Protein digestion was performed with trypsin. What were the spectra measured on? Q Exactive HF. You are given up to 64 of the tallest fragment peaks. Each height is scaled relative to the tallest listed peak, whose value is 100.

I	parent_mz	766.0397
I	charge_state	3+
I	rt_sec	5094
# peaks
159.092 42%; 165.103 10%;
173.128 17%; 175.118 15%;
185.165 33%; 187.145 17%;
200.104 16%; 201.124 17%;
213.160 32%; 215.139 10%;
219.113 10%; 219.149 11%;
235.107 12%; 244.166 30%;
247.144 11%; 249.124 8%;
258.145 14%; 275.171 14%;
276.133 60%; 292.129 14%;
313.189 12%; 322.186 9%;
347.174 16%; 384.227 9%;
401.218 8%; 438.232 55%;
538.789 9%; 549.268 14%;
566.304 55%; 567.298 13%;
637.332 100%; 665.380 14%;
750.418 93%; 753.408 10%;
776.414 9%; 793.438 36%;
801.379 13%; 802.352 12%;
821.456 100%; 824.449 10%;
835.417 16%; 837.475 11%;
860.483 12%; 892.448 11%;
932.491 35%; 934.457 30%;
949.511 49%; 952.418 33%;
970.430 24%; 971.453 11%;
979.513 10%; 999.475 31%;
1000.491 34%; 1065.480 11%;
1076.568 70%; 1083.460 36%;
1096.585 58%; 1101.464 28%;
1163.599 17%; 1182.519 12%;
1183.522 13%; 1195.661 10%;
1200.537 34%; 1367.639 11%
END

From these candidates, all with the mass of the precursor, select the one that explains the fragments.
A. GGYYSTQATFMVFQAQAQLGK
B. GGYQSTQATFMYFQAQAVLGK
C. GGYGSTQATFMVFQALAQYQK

C fits best.

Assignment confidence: confident, 99%
Explained peaks: 200.104 [int(QA)] | 219.149 [int(VF-CO)] | 247.144 [int(VF)] | 249.124 [int(TF)] | 258.145 [y(2)-NH3] | 275.171 [y(2)] | 276.133 [int(FQ)] | 292.129 [int(QY)] | 313.189 [int(QAL)] | 347.174 [int(FQA)] | 384.227 [int(QALA)] | 438.232 [y(3)] | 549.268 [y(4)-NH3] | 566.304 [y(4)] | 637.332 [y(5)] | 750.418 [y(6)] | 821.456 [y(7)] | 932.491 [y(8)-NH3] | 949.511 [y(8)] | 952.418 [b(10)-H2O] | 970.430 [b(10)] | 1083.460 [b(11)-H2O] | 1096.585 [y(9)] | 1101.464 [b(11)] | 1182.519 [b(12)-H2O] | 1183.522 [b(12)-NH3] | 1195.661 [y(10)] | 1200.537 [b(12)]